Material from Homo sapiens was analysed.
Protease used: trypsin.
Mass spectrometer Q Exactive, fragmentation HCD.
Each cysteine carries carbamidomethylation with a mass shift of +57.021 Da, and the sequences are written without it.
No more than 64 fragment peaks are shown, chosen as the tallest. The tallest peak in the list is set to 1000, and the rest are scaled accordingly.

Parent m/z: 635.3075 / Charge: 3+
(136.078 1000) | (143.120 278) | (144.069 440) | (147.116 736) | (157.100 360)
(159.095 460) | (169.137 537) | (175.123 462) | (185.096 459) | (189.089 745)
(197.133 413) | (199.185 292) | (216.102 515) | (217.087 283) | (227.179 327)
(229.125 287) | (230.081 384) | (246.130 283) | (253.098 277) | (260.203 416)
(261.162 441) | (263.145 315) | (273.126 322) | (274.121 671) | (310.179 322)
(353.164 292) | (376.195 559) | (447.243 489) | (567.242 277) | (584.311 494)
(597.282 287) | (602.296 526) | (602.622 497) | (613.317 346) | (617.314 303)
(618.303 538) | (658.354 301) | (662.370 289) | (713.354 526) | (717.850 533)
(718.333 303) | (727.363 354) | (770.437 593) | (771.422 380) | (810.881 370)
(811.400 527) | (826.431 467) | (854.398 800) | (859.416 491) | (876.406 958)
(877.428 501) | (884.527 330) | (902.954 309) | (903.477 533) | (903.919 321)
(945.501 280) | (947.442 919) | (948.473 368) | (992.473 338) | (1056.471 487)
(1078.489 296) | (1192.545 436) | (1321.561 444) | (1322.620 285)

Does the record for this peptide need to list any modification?
Negative.

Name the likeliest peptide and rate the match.
VPSWLENMAYEHHYK (very strong)

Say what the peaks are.
immonium Y (136.078); y6 (876.406); y7 (947.442); y13++ (854.398); y1 (147.116); a2 (169.137); y5 (713.354); y4 (584.311); y3 (447.243); b7 (826.431); immonium W (159.095); y10 (1321.561); y9 (1192.545); b2 (197.133); y12++ (810.881); y2 (310.179); y8 (1078.489)

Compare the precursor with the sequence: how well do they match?
+14.9 ppm, based on a calculated m/z of 635.2980.